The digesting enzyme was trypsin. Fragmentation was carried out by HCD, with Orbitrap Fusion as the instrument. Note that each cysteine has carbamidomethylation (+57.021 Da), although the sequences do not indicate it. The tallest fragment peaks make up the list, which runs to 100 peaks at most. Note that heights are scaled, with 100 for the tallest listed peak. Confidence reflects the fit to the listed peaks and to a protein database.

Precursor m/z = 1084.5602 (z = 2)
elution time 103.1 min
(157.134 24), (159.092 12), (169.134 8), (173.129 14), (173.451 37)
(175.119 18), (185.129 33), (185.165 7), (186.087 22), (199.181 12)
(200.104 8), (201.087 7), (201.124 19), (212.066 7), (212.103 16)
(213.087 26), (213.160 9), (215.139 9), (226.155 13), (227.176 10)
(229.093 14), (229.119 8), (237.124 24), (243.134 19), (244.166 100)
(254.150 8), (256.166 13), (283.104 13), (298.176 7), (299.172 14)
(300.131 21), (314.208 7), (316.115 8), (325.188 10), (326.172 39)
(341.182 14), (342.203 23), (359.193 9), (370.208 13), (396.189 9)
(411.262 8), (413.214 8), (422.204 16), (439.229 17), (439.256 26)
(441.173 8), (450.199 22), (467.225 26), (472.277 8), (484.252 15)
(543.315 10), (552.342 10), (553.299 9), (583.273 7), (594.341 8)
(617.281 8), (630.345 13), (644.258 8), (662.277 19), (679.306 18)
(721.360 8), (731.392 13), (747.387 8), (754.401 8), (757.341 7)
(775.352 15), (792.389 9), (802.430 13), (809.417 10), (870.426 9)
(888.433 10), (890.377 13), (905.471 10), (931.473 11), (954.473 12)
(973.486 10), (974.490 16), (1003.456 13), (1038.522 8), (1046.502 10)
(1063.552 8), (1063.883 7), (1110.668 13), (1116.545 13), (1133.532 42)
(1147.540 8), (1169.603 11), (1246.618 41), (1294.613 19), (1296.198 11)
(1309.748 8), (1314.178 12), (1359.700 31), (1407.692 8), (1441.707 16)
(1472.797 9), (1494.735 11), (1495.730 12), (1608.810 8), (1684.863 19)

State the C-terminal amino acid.
Lysine, written K.

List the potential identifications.
1) ALANNPDILLSDEATSALDPK (near certain, 99%)

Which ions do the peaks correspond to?
ion	m/z
y2	244.166
y3	359.193
y4	472.277
y5	543.315
y6	630.345
y7	731.392
y8	802.430
y9	931.473
y10	1046.502
y11	1133.532
y12	1246.618
y13	1359.700
y14	1472.797
y16	1684.863
b2	185.129
b3	256.166
b4	370.208
b5	484.252
b8	809.417
y2-H2O	226.155
y3-H2O	341.182
b5-NH3	467.225
b7-NH3	679.306
b8-NH3	792.389
b9-NH3	905.471
a2	157.134
internal-LAN	299.172
internal-ANN	300.131
internal-LLS	314.208
internal-DEA	316.115
internal-PDI	326.172
internal-DIL	342.203
internal-LANN	413.214
internal-PDIL	439.256
internal-NNPD	441.173
internal-PDILL	552.342

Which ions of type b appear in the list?
b2, b3, b4, b5 and b8.

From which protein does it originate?
Methionine import ATP-binding protein MetN (metN, Q8RFN2), residues 151 to 171.

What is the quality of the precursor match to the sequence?
From the calculated m/z, 1084.5577, an error of +2.3 ppm follows.

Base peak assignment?
The ion observed at m/z 244.166 is y2. It represents the last 2 residues (PK), charge 1+.